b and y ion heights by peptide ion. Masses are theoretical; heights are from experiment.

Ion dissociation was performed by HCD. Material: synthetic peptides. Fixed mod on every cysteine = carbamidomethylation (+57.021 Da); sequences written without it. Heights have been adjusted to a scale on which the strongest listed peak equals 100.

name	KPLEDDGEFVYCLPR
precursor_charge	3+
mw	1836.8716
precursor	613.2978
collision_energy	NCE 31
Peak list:
175.119 / 7 <y_1>
226.155 / 5 <b_2>
272.172 / 15 <y_2>
273.147 / 2 <y_4^2+>
339.239 / 2 <b_3>
354.679 / 11 <y_5^2+>
385.256 / 14 <y_3>
404.213 / 1 <y_6^2+>
442.703 / 2 <b_8^2+>
468.282 / 2 <b_4>
516.238 / 2 <b_9^2+>
545.286 / 46 <y_4>
583.309 / 3 <b_5>
698.336 / 5 <b_6>
708.350 / 100 <y_5>
755.357 / 7 <b_7>
807.418 / 24 <y_6>
884.400 / 41 <b_8>
954.487 / 14 <y_7>
1031.468 / 38 <b_9>
1130.536 / 11 <b_10>

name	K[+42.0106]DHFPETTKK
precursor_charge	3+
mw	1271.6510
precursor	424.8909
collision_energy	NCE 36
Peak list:
147.113 / 31 <y_1>
212.103 / 5 <b_3^2+>
275.208 / 21 <y_2>
285.637 / 2 <b_4^2+>
286.140 / 9 <b_2>
352.203 / 12 <y_6^2+>
376.255 / 14 <y_3>
423.199 / 100 <b_3>
477.303 / 31 <y_4>
570.267 / 40 <b_4>
606.346 / 17 <y_5>
703.398 / 22 <y_6>
796.362 / 1 <b_6>
850.467 / 1 <y_7>

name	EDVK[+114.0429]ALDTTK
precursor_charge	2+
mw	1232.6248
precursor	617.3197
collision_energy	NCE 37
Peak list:
147.113 / 27 <y_1>
245.077 / 34 <b_2>
248.160 / 27 <y_2>
349.208 / 38 <y_3>
445.751 / 7 <y_7^2+>
464.235 / 39 <y_4>
495.285 / 5 <y_8^2+>
577.319 / 39 <y_5>
648.356 / 100 <y_6>
890.494 / 30 <y_7>
989.563 / 7 <y_8>

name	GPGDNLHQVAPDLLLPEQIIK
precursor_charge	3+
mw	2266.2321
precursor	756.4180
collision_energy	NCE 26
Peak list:
147.113 / 3 <y_1>
327.130 / 2 <b_4>
364.221 / 12 <y_6^2+>
420.763 / 5 <y_7^2+>
495.244 / 12 <b_10^2+>
501.340 / 2 <y_4>
601.283 / 17 <b_12^2+>
639.887 / 15 <y_11^2+>
657.826 / 36 <b_13^2+>
691.316 / 2 <b_7>
714.367 / 41 <b_14^2+>
727.435 / 100 <y_6>
770.910 / 9 <b_15^2+>
819.374 / 3 <b_8>
840.519 / 35 <y_7>
857.499 / 2 <y_15^2+>
918.443 / 9 <b_9>
953.603 / 15 <y_8>
989.480 / 35 <b_10>
1004.529 / 2 <b_19^2+>
1066.687 / 2 <y_9>
1181.714 / 2 <y_10>
1278.767 / 18 <y_11>
1314.644 / 6 <b_13>
1427.728 / 6 <b_14>
1540.812 / 2 <b_15>

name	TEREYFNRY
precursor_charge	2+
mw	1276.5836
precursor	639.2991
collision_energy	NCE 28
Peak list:
182.081 / 11 <y_1>
231.098 / 21 <b_2>
338.182 / 5 <y_2>
387.199 / 18 <b_3>
452.225 / 11 <y_3>
470.712 / 3 <b_7^2+>
516.241 / 20 <b_4>
524.254 / 100 <y_7^2+>
548.762 / 83 <b_8^2+>
588.775 / 11 <y_8^2+>
599.294 / 26 <y_4>
679.305 / 18 <b_5>
762.357 / 39 <y_5>
826.373 / 23 <b_6>
891.400 / 38 <y_6>
940.416 / 19 <b_7>

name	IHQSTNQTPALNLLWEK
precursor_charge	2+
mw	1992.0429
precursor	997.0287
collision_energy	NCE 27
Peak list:
147.113 / 11 <y_1>
251.150 / 95 <b_2>
276.155 / 21 <y_2>
379.209 / 63 <b_3>
462.235 / 47 <y_3>
466.241 / 16 <b_4>
567.289 / 11 <b_5>
575.319 / 21 <y_4>
653.331 / 16 <b_12^2+>
681.331 / 16 <b_6>
688.403 / 11 <y_5>
709.873 / 26 <b_13^2+>
766.415 / 5 <b_14^2+>
802.446 / 21 <y_6>
809.390 / 26 <b_7>
859.455 / 11 <b_15^2+>
871.957 / 21 <y_15^2+>
910.438 / 53 <b_8>
923.976 / 11 <b_16^2+>
940.487 / 68 <y_16^2+>
1078.528 / 5 <b_10>
1083.620 / 100 <y_9>
1184.667 / 32 <y_10>
1191.612 / 11 <b_11>
1305.655 / 11 <b_12>
1312.726 / 16 <y_11>
1418.739 / 16 <b_13>
1426.769 / 21 <y_12>
1527.817 / 16 <y_13>
1531.823 / 26 <b_14>
1614.849 / 47 <y_14>
1717.902 / 5 <b_15>
1742.907 / 42 <y_15>

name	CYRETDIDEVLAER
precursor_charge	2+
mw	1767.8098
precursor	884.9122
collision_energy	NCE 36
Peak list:
175.119 / 100 <y_1>
304.162 / 6 <y_2>
324.101 / 8 <b_2>
375.199 / 10 <y_3>
480.202 / 6 <b_3>
488.283 / 19 <y_4>
527.219 / 20 <b_8^2+>
587.351 / 35 <y_5>
591.740 / 28 <b_9^2+>
716.394 / 88 <y_6>
825.320 / 87 <b_6>
831.421 / 20 <y_7>
938.404 / 10 <b_7>
944.505 / 90 <y_8>
1053.431 / 68 <b_8>
1059.532 / 20 <y_9>
1160.579 / 29 <y_10>
1182.473 / 52 <b_9>
1281.542 / 9 <b_10>
1289.622 / 29 <y_11>

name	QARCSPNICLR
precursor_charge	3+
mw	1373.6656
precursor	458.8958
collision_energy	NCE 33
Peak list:
175.119 / 35 <y_1>
200.103 / 2 <b_2>
224.620 / 2 <y_3^2+>
258.621 / 2 <b_4^2+>
281.163 / 6 <y_4^2+>
288.203 / 28 <y_2>
302.137 / 4 <b_5^2+>
338.184 / 1 <y_5^2+>
350.663 / 5 <b_6^2+>
356.204 / 5 <b_3>
386.710 / 11 <y_6^2+>
407.685 / 3 <b_7^2+>
448.234 / 100 <y_3>
464.227 / 1 <b_8^2+>
516.235 / 5 <b_4>
561.318 / 57 <y_4>
588.292 / 9 <y_9^2+>
603.267 / 32 <b_5>
623.811 / 18 <y_10^2+>
675.361 / 40 <y_5>
700.320 / 3 <b_6>
772.413 / 19 <y_6>
814.362 / 16 <b_7>